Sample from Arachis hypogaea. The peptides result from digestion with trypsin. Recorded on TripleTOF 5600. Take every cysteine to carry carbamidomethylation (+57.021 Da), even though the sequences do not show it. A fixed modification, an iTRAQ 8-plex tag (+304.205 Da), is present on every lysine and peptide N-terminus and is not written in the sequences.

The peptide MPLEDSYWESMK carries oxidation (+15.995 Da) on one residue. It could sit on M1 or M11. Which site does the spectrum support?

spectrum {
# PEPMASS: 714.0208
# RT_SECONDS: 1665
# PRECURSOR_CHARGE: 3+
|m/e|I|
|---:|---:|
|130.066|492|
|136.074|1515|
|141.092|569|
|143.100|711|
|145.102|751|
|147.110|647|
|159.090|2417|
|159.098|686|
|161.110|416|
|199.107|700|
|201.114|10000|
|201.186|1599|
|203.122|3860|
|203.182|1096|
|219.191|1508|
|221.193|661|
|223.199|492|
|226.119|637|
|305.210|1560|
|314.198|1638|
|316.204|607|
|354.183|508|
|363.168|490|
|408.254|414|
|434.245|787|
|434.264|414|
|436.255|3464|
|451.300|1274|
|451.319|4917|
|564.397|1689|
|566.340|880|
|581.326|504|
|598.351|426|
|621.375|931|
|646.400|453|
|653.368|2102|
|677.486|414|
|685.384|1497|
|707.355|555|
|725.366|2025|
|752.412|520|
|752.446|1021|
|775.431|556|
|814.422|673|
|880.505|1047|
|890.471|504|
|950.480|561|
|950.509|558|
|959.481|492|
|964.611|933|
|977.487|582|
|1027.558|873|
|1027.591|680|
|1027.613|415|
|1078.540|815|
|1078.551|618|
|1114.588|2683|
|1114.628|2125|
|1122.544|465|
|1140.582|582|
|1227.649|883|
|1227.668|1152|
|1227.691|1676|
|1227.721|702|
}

Modified at M11: MPLEDSYWESM(ox)K. M11 accounts for b1 at 436.255, y3 at 685.384 and y4 at 814.422, which M1 cannot do.

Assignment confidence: 99%
Peaks accounted for: 451.319 -> y1; 598.351 -> y2; 685.384 -> y3; 814.422 -> y4; 436.255 -> b1; 646.400 -> b3; 775.431 -> b4; 890.471 -> b5; 977.487 -> b6; 581.326 -> y2-NH3; 959.481 -> b6-H2O; 1122.544 -> b7-H2O; 408.254 -> a1; 136.074 -> imm Y; 159.090 -> imm W; 305.210 -> whole tag